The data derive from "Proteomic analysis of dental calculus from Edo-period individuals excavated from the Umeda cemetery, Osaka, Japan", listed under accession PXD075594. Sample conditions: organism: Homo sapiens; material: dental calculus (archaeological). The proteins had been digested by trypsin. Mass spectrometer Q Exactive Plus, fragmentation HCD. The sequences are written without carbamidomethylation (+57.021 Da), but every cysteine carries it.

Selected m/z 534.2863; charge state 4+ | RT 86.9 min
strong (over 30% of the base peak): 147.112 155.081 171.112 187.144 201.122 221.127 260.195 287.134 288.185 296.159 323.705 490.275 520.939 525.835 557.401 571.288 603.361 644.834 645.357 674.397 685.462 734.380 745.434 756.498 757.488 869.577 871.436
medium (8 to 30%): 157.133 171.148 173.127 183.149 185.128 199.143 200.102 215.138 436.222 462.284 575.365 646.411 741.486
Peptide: GRYLLAATFGNVHGVYKPGN (highly likely)
Modifications: none; Molecular formula: C98H148N28O26; Precursor error: +1.9 ppm; Cleavages seen: 8 of 19; Termini: one end was not made by the enzyme; Order taken from the database: G1-L4, T8-F9, G10-V12, G14-K17, P18-N20
Peak assignments:
y3 287.134
y8++ 436.222
a4 462.284
b4 490.275
y11++ 571.288
a5 575.365
b5 603.361
b6 674.397
y7 734.380
b7 745.434
y8 871.436